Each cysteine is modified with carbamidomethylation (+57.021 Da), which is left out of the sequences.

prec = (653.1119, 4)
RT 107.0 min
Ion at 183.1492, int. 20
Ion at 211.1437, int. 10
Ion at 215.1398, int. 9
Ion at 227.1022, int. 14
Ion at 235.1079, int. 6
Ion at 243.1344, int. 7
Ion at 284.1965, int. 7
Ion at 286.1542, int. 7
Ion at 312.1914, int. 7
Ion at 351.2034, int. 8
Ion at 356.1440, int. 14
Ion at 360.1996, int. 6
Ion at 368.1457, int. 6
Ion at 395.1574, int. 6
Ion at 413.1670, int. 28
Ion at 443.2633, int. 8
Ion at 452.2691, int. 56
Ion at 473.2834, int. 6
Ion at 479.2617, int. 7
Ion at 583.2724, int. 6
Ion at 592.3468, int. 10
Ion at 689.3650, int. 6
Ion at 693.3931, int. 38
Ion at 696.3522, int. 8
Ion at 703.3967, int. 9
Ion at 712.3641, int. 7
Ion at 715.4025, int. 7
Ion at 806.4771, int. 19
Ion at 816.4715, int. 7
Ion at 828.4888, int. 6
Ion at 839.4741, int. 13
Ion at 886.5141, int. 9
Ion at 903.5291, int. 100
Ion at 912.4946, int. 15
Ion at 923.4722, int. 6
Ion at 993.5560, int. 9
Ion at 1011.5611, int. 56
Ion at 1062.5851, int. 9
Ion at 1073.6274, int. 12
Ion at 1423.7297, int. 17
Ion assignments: [(351.20, "y3 +GFK"), (479.26, "y4 +Q"), (592.35, "y5 +L"), (693.39, "y6 +T"), (806.48, "y7 +L"), (903.53, "y8 +P"), (452.27, "y8²⁺"), (1073.63, "y10 +GL"), (912.49, "b8"), (1011.56, "b9 +V"), (1423.73, "b13"), (712.36, "b13²⁺"), (443.26, "y8-H2O²⁺"), (993.56, "b9-H2O"), (183.15, "LP-CO internal"), (211.14, "LP internal"), (215.14, "LT internal"), (227.10, "PE internal"), (284.20, "IGL internal"), (312.19, "PLT internal"), (356.14, "PEE internal"), (413.17, "PEEG internal"), (583.27, "PEEGIG internal")]
Shortlist:
#1 TATFIIHQVPEEGIGLPLTLQGFK (90%)
Mass error: -3.1 ppm; Intensity explained: 79%; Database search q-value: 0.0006; Observed mass: 2608.418 Da

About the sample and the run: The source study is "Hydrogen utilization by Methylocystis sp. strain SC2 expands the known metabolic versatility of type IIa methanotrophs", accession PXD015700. organism=Methylocystis hydrogenophila. Digested with trypsin. These spectra were measured on Q Exactive.